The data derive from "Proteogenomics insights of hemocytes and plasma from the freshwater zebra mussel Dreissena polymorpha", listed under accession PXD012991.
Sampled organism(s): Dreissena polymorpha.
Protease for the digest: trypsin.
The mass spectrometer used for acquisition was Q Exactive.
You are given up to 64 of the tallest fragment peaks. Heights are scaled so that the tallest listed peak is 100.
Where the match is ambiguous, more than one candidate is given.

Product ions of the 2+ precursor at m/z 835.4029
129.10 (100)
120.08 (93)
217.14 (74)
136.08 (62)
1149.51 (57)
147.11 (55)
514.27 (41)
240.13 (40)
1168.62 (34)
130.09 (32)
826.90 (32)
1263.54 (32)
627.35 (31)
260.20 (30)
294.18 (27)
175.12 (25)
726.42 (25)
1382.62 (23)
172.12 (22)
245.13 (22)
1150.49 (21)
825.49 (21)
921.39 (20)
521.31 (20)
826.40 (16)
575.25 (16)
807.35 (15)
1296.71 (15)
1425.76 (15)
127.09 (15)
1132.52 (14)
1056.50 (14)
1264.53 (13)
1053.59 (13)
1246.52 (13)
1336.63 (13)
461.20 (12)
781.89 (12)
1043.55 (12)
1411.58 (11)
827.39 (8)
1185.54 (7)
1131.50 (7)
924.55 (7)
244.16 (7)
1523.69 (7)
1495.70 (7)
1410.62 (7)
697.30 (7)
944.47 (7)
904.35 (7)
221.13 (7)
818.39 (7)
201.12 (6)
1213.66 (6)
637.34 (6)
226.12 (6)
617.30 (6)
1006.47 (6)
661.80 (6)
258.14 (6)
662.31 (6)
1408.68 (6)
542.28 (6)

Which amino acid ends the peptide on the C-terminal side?
Lysine, i.e. K.

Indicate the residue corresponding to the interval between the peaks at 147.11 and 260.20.
The gap is 113.09, which matches leucine or isoleucine (L/I), residue mass 113.08.

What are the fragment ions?
147.11 -> y1 +K | 260.20 -> y2 +L | 521.31 -> y4 +NF | 807.35 -> b6 | 921.39 -> b7 +N | 461.20 -> b7++ | 1149.51 -> b9 +ID | 575.25 -> b9++ | 1263.54 -> b10 +N | 1410.62 -> b11 +F | 1523.69 -> b12 +L | 129.10 -> y1-H2O | 130.09 -> y1-NH3 | 904.35 -> b7-NH3 | 1131.50 -> b9-H2O | 1246.52 -> b10-NH3 | 697.30 -> b11-NH3++ | 1382.62 -> a11 | 1495.70 -> a12 | 826.40 -> precursor-H2O++ | 826.90 -> precursor-NH3++ | 120.08 -> imm. F

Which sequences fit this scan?
  QFRDMENIDNFLK [99%]
Likely interfering peptide: MIEKDEVVVIGYFK (2+), giving 245.13 -> b2 | 294.18 -> y2 | 514.27 -> y4 | 627.35 -> y5 | 726.42 -> y6 | 825.49 -> y7 | 924.55 -> y8 | 944.47 -> b8 | 1168.62 -> y10 | 1213.66 -> b11 | 1296.71 -> y11 | 1425.76 -> y12